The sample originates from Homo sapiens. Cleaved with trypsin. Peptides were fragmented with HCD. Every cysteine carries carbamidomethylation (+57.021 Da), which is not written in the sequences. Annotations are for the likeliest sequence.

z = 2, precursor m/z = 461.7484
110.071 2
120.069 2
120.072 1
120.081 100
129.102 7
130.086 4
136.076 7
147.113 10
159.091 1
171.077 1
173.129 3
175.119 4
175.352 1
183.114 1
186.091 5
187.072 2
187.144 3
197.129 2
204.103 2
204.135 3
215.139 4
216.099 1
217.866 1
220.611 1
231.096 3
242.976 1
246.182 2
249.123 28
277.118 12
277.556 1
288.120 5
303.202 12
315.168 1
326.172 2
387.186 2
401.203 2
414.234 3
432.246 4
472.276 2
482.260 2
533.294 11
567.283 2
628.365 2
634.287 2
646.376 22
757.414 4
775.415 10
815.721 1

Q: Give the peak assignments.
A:
ion	m/z
y1 +K	147.113
y2 +V	246.182
y3 +G	303.202
y4 +E	432.246
y5 +T	533.294
y6 +L	646.376
y7 +E	775.415
b2 +FE	277.118
y1-H2O	129.102
y1-NH3	130.086
y4-H2O	414.234
y6-H2O	628.365
y7-H2O	757.414
a2	249.123
internal-EG	187.072
internal-LT-CO	187.144
internal-LT-H2O	197.129
internal-LT	215.139
internal-TE	231.096
internal-TEG	288.120
internal-TEGV	387.186
internal-LTEG	401.203
imm F	120.081

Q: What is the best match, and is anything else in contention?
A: FELTEGVK - 99%